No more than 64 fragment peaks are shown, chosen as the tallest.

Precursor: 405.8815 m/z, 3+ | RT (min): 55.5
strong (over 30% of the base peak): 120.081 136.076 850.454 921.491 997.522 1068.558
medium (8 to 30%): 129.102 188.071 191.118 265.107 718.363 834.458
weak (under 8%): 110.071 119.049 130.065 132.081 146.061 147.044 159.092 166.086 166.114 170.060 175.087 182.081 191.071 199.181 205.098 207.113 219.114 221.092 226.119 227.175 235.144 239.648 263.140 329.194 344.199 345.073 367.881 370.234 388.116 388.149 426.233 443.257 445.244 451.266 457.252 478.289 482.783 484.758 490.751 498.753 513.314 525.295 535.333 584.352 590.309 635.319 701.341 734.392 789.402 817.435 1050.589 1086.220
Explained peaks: y1 (166.086), y3 (478.289), y3++ (239.648), y6 (834.458), y7 (997.522), y8 (1068.558), b2 (219.114), y4-NH3 (590.309), y5-NH3 (718.363), y6-NH3 (817.435), y7-NH3++ (490.751), a2 (191.118), int. YV-CO (235.144), int. YV (263.140), immonium F (120.081), immonium Y (136.076)
Peptide call: FAYVQERRF (prob. 0.99)
Mods: none
Formula: C57H82N16O14
Intensity explained: 59%
Backbone bonds with an ion: 5 of 8
Order not fixed by the main ion series: V4-E6

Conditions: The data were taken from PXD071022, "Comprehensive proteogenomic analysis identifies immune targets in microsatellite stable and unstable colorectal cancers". Sample species: Homo sapiens. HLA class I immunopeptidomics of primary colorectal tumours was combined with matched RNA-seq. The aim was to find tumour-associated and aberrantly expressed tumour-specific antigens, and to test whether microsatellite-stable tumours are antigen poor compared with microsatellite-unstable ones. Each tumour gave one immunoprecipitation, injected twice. Sample conditions: material: primary tumor tissue (colon); clinical group: colorectal adenocarcinoma; extract: HLA class I peptides (W6/32 immunoprecipitation). Take into account that no protease digestion was applied to these peptides. Recorded on Orbitrap Ascend.